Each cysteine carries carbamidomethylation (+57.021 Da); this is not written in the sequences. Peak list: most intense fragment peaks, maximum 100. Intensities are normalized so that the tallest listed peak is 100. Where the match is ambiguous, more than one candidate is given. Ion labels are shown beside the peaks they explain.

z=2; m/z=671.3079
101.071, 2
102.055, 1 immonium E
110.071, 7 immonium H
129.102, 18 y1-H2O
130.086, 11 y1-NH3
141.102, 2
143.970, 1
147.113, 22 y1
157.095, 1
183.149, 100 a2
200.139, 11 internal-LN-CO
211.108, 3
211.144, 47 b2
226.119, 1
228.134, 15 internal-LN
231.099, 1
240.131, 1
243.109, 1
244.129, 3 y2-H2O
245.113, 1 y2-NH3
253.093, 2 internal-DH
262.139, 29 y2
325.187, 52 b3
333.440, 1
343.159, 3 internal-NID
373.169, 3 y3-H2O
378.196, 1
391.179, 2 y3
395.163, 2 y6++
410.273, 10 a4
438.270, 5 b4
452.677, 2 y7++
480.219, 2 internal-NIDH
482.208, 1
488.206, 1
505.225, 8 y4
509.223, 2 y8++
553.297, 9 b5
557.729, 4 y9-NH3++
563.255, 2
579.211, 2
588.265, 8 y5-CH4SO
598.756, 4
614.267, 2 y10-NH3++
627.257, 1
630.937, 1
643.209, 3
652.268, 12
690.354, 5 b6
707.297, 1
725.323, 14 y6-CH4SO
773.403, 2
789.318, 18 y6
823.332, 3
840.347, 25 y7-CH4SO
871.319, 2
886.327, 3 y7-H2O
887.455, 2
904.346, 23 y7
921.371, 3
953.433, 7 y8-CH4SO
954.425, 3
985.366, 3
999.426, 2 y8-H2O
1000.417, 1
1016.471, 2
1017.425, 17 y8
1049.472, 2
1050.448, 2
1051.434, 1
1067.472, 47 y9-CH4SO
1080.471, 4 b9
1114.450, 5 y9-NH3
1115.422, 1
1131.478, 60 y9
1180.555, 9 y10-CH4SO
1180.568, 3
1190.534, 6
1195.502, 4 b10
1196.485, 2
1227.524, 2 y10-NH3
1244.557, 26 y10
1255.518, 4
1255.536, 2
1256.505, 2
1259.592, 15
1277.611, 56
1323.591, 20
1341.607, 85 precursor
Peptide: PLNIDHM[+15.9949]NEDK, almost certain, 99%
Chemical formula: C55H88N16O21S
Calculated mass: 1340.6031 Da
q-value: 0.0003
Protein match: Troponin T type 3b (Skeletal, fast) isoform X2 (tnnt3b, A0AB32TXX1)
Protein positions: 230-240
Species: Danio rerio
Precursor neutral mass: 1340.601 Da
Order not fixed by the main ion series: none

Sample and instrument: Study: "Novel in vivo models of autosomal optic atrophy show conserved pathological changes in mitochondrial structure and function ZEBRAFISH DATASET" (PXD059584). Source species: Danio rerio. Experimental condition: material: larval heads. Digestion was done with trypsin. Mass spectrometer used: Q Exactive. The peak lists were processed by MaxQuant, which moves fragments of known charge to their 1+ m/z.